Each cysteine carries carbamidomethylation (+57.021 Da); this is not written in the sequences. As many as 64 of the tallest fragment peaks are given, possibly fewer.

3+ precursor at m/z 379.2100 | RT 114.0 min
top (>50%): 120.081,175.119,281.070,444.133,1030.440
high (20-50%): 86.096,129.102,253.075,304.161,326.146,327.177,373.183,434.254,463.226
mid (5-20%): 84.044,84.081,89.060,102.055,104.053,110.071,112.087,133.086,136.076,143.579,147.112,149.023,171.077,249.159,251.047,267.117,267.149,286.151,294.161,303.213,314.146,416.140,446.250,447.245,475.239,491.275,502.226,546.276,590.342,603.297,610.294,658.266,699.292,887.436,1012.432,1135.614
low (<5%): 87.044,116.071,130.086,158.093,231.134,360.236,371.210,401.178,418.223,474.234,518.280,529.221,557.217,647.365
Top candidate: not identified

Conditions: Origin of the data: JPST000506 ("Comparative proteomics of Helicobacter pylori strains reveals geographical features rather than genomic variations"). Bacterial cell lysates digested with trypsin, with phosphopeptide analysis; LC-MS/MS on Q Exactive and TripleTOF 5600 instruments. enzyme=trypsin.